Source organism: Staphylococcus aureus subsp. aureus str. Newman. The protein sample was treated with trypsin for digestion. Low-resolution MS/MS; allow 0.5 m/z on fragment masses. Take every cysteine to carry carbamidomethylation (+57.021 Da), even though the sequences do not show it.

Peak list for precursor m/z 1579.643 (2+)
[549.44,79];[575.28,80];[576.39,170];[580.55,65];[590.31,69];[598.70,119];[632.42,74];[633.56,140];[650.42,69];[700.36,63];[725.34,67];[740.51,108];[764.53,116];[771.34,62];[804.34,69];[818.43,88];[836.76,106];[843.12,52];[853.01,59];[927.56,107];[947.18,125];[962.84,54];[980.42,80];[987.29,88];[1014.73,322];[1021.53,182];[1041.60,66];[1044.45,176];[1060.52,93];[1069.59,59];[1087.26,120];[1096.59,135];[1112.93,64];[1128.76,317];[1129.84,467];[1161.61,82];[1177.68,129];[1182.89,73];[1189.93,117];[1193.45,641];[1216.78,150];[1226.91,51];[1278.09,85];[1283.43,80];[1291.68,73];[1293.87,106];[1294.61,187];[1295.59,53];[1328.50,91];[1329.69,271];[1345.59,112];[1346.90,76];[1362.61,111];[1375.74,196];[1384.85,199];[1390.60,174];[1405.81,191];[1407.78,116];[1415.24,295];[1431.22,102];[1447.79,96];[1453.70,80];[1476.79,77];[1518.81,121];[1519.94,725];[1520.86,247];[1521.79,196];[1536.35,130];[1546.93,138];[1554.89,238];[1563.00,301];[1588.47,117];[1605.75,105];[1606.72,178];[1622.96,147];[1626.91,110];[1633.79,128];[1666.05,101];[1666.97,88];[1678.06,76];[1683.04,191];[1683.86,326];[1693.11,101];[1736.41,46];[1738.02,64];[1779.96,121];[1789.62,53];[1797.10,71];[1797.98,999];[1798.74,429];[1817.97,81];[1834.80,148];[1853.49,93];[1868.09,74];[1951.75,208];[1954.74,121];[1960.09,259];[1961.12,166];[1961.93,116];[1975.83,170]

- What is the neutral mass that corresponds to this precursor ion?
  3157.271 Da; that is (m/z − 1.00728) times 2.

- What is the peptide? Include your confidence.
  YNNYSNNNQSYNYNNYNSYNTNSYR(+10) (99%)

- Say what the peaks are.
  y_4 549.44
y_5-NH3 633.56
y_5 650.42
y_6 764.53
y_7 927.56
y_8 1014.73
y_9 1128.76
y_19-H2O++ 1193.45
y_10 1291.68
y_11 1405.81
b_12 1476.79
y_12 1519.94
y_12 iso1 1520.86
y_13 1683.04
y_14-NH3 1779.96
y_14 1797.10
b_15 1868.09
y_15 1960.09
y_15 iso1 1961.12

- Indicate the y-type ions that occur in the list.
  y4, y5, y6, y7, y8, y9, y10, y11, y12, y13, y14 and y15.

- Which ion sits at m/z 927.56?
  The signal at m/z 927.56 corresponds to y_7, namely the last 7 residues (YNTNSYR), charge 1+.

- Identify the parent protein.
  Staphylococcal secretory antigen ssaA2 (ssaA2, Q99RX4), residues 101 to 125.

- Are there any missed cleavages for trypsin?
  No site was missed.